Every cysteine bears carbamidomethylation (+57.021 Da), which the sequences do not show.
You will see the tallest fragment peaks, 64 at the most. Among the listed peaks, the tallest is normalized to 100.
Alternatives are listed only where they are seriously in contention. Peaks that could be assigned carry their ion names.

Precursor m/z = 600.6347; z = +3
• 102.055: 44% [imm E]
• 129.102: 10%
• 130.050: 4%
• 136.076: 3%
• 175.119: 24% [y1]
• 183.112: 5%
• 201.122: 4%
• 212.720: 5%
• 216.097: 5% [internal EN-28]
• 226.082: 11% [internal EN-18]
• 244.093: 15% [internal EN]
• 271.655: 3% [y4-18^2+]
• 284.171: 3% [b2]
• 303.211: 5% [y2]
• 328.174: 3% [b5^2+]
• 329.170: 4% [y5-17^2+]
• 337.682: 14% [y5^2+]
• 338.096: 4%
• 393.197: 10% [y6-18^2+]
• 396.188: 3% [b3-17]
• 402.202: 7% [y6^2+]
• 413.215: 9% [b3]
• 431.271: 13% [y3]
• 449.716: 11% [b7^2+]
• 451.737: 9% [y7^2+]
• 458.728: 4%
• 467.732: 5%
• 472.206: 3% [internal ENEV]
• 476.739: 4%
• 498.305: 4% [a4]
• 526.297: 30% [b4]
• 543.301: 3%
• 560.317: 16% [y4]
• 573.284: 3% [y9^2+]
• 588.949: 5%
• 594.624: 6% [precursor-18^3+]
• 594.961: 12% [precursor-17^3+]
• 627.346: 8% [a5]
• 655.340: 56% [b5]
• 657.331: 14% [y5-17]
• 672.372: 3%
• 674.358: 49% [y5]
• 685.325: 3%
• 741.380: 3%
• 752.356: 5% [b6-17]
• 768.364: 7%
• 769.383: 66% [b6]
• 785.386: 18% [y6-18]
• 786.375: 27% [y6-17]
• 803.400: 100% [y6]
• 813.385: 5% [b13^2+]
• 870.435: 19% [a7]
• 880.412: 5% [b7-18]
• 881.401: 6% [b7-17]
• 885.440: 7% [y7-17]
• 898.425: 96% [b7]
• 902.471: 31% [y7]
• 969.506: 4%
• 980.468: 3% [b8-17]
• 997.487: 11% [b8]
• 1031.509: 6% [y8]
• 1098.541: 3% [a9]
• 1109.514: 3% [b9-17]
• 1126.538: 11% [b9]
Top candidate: (+27.99)-VRELENEVENEQKR 90%
Monoisotopic mass: 1798.8810 Da
Share of listed intensity explained: 92%
Bond coverage: 12 of 13
Protein match: Myosin-4 (Myh4, Q5SX39)
Protein positions: 1823-1836
Precursor neutral mass: 1798.882 Da

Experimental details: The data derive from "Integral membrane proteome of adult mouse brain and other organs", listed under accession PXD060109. Sample origin: Mus musculus. Conditions of this sample: genotype: wild type; material: skeletal muscle; extract: integral membrane fraction (carbonate-extracted); time: adult. The proteins had been digested by trypsin.